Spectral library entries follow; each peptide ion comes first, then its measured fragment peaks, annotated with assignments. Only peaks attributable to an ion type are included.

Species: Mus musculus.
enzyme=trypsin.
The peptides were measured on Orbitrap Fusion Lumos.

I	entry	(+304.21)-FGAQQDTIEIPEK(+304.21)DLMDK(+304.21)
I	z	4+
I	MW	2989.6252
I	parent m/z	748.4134
m/z,INTENSITY,annotation
120.080,0.422,imm(F)
305.214,0.651,intact tag
424.287,0.100,a1
451.319,0.565,y1
452.282,0.387,b1
509.303,0.707,b2
548.336,0.057,y2-H2O
552.345,0.188,a3
566.345,0.141,y2
580.341,1.000,b3
659.402,0.062,internal PEK(+304.21)
679.406,0.054,y6^2
680.404,0.095,a4
697.387,0.098,y3
708.399,0.826,b4
774.430,0.287,internal PEK(+304.21)D
836.457,0.132,b5
951.480,0.186,b6
1034.520,0.086,b7-H2O
1052.532,0.142,b7
1583.894,0.204,y8
Estimated confidence: 99%

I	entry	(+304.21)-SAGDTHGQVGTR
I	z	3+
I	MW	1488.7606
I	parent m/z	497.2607
m/z,INTENSITY,annotation
110.071,0.561,imm(H)
158.092,0.092,y1-NH3
175.119,0.285,y1
259.140,0.037,y2-NH3
285.153,0.026,internal GQV
305.214,0.196,intact tag
316.161,0.049,y3-NH3
333.188,0.112,y3
392.246,0.122,b1
432.256,0.106,y4
463.283,0.059,b2
520.304,0.097,b3
529.762,0.039,b8^2
543.288,0.036,y5-NH3
560.314,0.125,y5
600.309,0.061,y6-NH3
617.335,1.000,y6
635.330,0.542,b4
718.367,0.094,b5-H2O
736.377,0.257,b5
754.394,0.397,y7
838.410,0.277,y8-NH3
855.440,0.123,y8
930.457,0.060,b7
970.468,0.030,y9
1027.487,0.097,y10
1098.525,0.087,y11
Estimated confidence: 99%

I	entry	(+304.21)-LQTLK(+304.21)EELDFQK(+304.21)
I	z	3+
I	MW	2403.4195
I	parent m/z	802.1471
m/z,INTENSITY,annotation
120.080,0.211,imm(F)
230.113,0.048,internal QT
305.214,0.955,intact tag
390.303,0.536,a1
418.298,1.000,b1
451.319,0.958,y1
518.362,0.058,a2
546.356,0.677,b2
562.350,0.141,y2-NH3
579.377,0.296,y2
619.412,0.099,a3
629.392,0.123,b3-H2O
647.404,0.496,b3
732.493,0.098,a4
742.479,0.062,b4-H2O
760.486,0.296,b4
841.473,0.374,y4
936.543,0.067,y5-H2O
954.556,0.300,y5
1083.597,0.183,y6
1192.789,0.164,b5
1212.640,0.200,y7
1321.827,0.152,b6
1450.878,0.654,b7
1644.942,0.058,y8
1678.981,0.633,b9
2404.422,0.506,parent
Estimated confidence: 99%

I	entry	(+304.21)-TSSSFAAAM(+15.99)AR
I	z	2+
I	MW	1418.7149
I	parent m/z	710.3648
m/z,INTENSITY,annotation
112.087,0.080,imm(R-NH3)
120.081,0.209,imm(F)
158.092,0.209,y1-NH3
175.119,0.709,y1
229.129,0.108,y2-NH3
246.156,0.360,y2
305.214,0.388,intact tag
329.193,0.066,y3-CH4SO
378.267,0.076,a1
400.230,0.117,y4-CH4SO
406.262,0.176,b1
471.267,0.100,y5-CH4SO
542.305,0.095,y6-CH4SO
552.331,0.067,a3
580.325,0.133,b3
639.364,0.064,a4
649.347,0.169,b4-H2O
667.358,0.380,b4
678.365,1.000,parent-CH4SO^2
689.373,0.101,y7-CH4SO
776.404,0.085,y8-CH4SO
786.431,0.367,a5
814.426,0.301,b5
863.435,0.146,y9-CH4SO
885.463,0.316,b6
950.467,0.266,y10-CH4SO
956.499,0.235,b7
1027.535,0.113,b8
1227.596,0.348,b10-H2O
Estimated confidence: 99%

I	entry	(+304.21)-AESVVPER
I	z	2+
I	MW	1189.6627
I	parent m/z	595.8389
m/z,INTENSITY,annotation
112.087,0.062,imm(R-NH3)
158.092,0.112,y1-NH3
175.118,1.000,y1
287.134,0.096,y2-NH3
300.182,0.107,y5^2
305.214,0.434,intact tag
348.256,0.095,a1
376.251,0.143,b1
383.203,0.074,y3-H2O
384.187,0.649,y3-NH3
401.213,0.567,y3
483.255,0.075,y4-NH3
500.281,0.128,y4
505.293,0.149,b2
574.314,0.120,b3-H2O
592.325,0.475,b3
599.350,0.117,y5
663.397,0.213,a4
668.372,0.047,y6-H2O
673.383,0.083,b4-H2O
686.381,0.544,y6
691.392,0.470,b4
790.461,0.235,b5
815.423,0.091,y7
Estimated confidence: 99%